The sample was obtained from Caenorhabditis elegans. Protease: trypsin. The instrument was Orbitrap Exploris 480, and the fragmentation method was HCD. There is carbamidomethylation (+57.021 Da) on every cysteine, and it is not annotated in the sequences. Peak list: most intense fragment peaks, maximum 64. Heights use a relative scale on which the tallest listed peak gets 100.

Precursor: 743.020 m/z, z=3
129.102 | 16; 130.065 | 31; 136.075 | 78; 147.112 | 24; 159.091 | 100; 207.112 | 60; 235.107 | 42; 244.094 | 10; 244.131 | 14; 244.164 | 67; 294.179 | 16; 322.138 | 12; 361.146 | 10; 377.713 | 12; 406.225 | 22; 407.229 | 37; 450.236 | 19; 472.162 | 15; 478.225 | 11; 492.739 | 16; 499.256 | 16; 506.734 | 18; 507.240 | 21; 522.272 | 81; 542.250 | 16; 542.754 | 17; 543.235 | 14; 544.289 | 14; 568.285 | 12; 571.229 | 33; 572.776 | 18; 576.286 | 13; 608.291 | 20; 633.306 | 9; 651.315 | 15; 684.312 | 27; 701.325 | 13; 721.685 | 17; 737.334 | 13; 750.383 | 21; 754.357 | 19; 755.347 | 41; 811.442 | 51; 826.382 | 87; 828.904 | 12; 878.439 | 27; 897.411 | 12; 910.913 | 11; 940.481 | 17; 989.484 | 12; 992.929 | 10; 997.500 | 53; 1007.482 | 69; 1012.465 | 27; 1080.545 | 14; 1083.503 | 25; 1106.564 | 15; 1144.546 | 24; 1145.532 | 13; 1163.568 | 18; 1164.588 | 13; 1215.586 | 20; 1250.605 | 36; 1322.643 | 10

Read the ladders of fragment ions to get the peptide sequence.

Precursor at m/z 743.020 and 3+, hence neutral mass 2226.038 Da.

y series (read from the C-terminus; start 19.018, water plus a proton):
y1 147.112: +128.094 = K
y2 244.164: +97.052 = P
y3 407.229: +163.065 = Y
y4 544.289: +137.060 = H
y? 811.442: +267.153 = residues left unassigned
y? 940.481: +129.039 = E
y? 997.500: +57.019 = G
y? 1144.546: +147.046 = M(+15.99)
y? 1215.586: +71.040 = A
Step from the final y ion to the whole peptide (MH+): 1011.46 = residues left unassigned

The b ions, taken from the N-terminus, build up from a proton (1.007):
b? 472.162: +471.155 = residues left unassigned
b? 571.229: +99.067 = V
b? 684.312: +113.083 = L/I
b? 755.347: +71.035 = A
b? 826.382: +71.035 = A
b? 1012.465: +186.083 = W
b? 1083.503: +71.038 = A

From these steps alone: <471.155>VLAAWAM[Oxidation]GE<267.153>HYPK. I and L are not distinguished.

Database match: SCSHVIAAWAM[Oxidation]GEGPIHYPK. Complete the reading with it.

SC[Carbamidomethyl]SH weighs 471.154, for the gap of 471.155.
GPI weighs 267.158, for the gap of 267.153.
Its calculated mass is 2226.035 Da, and the precursor gives 2226.038.

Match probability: 99%
Fragment assignments: y1-H2O at 129.102 | Y immonium at 136.075 | y1 at 147.112 | W immonium at 159.091 | int(GEG) at 244.094 | y2 at 244.164 | y6++ at 377.713 | y7++ at 406.225 | y3 at 407.229 | b4 at 472.162 | y9++ at 499.256 | b9++ at 506.734 | b9++ isotope at 507.240 | b10++ at 542.250 | b10++ isotope at 542.754 | a5 at 543.235 | y4 at 544.289 | b5 at 571.229 | y10++ at 572.776 | y11++ at 608.291 | b6 at 684.312 | y12++ at 701.325 | parent-CH4SO+++ at 721.685 | parent-NH3+++ at 737.334 | b7 at 755.347 | y7 at 811.442 | b8 at 826.382 | y15++ at 828.904 | y16++ at 878.439 | b17++ at 910.913 | y8 at 940.481 | y9 at 997.500 | b9 at 1012.465 | y10-CH4SO at 1080.545 | b10 at 1083.503 | y10 at 1144.546 | y11 at 1215.586